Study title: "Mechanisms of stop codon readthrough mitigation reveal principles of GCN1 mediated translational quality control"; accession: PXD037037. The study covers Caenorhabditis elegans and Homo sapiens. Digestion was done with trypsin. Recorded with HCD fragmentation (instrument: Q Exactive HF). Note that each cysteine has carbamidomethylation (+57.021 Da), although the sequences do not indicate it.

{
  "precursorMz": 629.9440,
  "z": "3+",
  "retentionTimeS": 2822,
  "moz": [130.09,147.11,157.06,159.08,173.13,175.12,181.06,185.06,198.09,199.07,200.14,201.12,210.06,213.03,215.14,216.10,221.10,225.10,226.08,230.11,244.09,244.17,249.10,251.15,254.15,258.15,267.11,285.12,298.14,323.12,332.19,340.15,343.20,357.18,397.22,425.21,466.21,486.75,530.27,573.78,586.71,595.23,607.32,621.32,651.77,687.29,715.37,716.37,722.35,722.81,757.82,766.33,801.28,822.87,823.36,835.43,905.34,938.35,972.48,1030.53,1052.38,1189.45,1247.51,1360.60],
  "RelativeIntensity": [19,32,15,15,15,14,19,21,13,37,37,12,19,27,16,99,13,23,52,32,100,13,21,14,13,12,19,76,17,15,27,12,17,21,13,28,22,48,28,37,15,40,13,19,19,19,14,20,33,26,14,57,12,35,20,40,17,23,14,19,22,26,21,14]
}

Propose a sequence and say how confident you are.
NELSAAIHNHEEEEHE (0.99)

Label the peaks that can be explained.
int SA (159.08); a2 (216.10); b2-H2O (226.08); int SAA (230.11); b2 (244.09); int IH (251.15); y2-H2O (267.11); y2 (285.12); b3-NH3 (340.15); int LSAA (343.20); b3 (357.18); y9-NH3++ (586.71); y9++ (595.23); y10++ (651.77); y11++ (687.29); y12++ (722.81); y13-NH3++ (757.82); y13++ (766.33); y14++ (822.87); y7 (938.35); y8 (1052.38); y9 (1189.45)
Looks chimeric with: LSSHIDFQGQK [z=2] - y1 (147.11); b2 (201.12); y3 (332.19); b4 (425.21); y5 (607.32); y6 (722.35); y7 (835.43)